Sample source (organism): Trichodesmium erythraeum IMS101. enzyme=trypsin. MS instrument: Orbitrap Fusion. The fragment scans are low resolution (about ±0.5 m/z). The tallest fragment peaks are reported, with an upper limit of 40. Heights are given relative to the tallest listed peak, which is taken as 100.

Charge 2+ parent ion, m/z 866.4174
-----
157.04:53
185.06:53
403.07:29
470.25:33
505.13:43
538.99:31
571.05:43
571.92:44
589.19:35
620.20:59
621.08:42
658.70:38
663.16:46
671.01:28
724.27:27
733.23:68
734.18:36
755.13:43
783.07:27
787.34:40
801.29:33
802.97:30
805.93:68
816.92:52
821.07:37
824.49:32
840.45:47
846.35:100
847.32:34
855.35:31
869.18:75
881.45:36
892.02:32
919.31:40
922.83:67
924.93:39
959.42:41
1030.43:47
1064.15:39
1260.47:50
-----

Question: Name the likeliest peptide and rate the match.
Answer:
1. AITDADDAIILDNDEK: 0.99

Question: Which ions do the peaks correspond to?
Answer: {"a2": 157.04, "b2": 185.06, "y4": 505.13, "y5": 620.20, "y13++": 724.27, "y6": 733.23, "y6 13C": 734.18, "y7": 846.35, "y7 13C": 847.32, "y8": 959.42, "y9": 1030.43, "y11": 1260.47}

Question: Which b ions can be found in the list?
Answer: b2.

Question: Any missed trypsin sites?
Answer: No missed sites.

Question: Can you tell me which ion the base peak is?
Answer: The identity of the m/z 846.35 peak is y7: the last 7 residues (ILDNDEK), charge 1+.